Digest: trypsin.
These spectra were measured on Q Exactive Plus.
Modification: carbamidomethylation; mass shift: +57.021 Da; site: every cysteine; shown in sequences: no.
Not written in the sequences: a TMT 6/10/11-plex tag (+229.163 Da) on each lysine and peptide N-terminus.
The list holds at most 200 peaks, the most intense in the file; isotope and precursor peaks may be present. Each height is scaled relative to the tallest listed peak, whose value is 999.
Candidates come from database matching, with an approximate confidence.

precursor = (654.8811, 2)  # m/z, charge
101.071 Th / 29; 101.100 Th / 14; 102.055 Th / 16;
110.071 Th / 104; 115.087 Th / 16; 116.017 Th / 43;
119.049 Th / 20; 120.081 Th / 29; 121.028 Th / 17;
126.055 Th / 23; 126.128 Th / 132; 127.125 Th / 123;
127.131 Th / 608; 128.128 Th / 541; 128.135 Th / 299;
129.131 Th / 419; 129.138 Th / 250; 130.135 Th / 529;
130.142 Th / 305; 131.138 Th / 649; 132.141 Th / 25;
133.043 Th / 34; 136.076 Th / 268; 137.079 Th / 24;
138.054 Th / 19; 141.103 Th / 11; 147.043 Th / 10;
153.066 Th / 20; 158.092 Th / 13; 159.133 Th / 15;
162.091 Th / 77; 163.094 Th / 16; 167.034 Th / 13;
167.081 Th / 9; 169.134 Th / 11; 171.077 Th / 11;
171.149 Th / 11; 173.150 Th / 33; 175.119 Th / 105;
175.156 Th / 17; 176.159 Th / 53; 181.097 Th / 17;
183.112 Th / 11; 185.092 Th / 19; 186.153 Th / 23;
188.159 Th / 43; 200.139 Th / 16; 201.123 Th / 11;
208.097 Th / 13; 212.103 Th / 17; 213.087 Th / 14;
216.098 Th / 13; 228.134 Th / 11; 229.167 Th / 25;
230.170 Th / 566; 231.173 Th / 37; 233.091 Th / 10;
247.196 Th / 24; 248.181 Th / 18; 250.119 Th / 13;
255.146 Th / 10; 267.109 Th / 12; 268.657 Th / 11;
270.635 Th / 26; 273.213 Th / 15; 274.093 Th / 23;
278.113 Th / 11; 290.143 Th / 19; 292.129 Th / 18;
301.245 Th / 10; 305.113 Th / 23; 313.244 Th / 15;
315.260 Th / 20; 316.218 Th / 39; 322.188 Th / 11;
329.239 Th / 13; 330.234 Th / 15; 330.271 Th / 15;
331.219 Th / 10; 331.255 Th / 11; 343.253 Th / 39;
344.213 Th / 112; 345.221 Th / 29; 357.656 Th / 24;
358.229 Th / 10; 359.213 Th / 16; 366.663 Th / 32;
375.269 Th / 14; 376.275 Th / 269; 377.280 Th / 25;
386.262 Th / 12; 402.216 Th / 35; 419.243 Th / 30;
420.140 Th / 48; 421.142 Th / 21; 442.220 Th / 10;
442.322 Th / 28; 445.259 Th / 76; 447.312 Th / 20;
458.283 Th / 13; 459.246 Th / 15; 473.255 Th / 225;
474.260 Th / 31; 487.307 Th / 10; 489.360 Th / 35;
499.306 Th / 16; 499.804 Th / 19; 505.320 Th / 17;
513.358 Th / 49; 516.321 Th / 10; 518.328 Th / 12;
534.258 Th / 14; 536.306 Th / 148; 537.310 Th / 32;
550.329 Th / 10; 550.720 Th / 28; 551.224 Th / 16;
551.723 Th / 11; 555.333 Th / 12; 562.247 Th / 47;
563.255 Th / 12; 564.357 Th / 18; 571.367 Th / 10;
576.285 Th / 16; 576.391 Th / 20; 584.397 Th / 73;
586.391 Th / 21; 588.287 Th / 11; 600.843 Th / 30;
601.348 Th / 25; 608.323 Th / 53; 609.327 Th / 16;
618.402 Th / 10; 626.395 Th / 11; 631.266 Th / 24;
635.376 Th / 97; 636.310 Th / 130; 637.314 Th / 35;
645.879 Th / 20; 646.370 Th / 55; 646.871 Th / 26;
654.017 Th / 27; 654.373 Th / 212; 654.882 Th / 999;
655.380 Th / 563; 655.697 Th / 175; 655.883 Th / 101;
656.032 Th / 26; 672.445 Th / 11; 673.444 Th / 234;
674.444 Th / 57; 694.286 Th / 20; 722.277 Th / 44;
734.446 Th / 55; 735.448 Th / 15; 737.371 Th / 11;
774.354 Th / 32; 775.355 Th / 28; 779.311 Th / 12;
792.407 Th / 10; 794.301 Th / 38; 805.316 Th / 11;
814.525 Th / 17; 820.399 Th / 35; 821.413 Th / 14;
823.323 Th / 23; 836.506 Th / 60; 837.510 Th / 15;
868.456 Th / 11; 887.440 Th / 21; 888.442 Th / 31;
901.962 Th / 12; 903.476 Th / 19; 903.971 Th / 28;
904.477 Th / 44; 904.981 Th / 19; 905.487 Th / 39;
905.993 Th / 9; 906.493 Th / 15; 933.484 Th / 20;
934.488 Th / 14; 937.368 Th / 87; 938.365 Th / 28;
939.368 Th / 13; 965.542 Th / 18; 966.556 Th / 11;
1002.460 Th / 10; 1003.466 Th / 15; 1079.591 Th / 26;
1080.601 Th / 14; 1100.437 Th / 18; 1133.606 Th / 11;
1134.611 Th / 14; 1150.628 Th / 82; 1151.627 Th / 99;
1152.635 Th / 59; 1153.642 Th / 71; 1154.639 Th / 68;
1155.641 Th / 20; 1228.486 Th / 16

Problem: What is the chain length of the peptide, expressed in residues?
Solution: Residues: 7.

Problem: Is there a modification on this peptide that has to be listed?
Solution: No, none.

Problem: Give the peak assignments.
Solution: 654.882 [precursor^2+], 131.138 [tag reporter], 127.131 [tag reporter], 230.170 [cleaved tag], 655.380 [precursor^2+ M+1], 128.128 [tag reporter], 130.135 [tag reporter], 129.131 [tag reporter], 130.142 [tag reporter], 128.135 [tag reporter], 376.275 [y1], 136.076 [Y immonium], 129.138 [tag reporter], 673.444 [y4], 473.255 [b2], 126.128 [tag reporter], 127.125 [tag reporter], 344.213 [b1], 655.883 [precursor^2+ M+2], 445.259 [a2], 836.506 [y5], 674.444 [y4 M+1], 646.370 [precursor-NH3^2+], 608.323 [a3], 316.218 [a1], 905.487 [a6], 231.173 [cleaved tag M+1], 820.399 [b5], 489.360 [y2], 474.260 [b2 M+1], 646.871 [precursor-NH3^2+ M+1], 132.141 [tag reporter M+1], 377.280 [y1 M+1], 137.079 [Y immonium M+1], 576.391 [y3], 645.879 [precursor-H2O^2+], 933.484 [b6], 965.542 [y6], 102.055 [E immonium], 609.327 [a3 M+1], 837.510 [y5 M+1], 906.493 [a6 M+1], 934.488 [b6 M+1], 792.407 [a5]

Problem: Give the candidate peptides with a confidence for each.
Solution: NEYPSIK [0.99]
Probable co-eluting peptide: GDCCTNYQVVCK, charge 3, m/z 654.65; its peaks: 402.216 [b2], 536.306 [y2], 562.247 [b3], 635.376 [y3], 722.277 [b4], 734.446 [y4], 823.323 [b5], 937.368 [b6], 1100.437 [b7], 1228.486 [b8]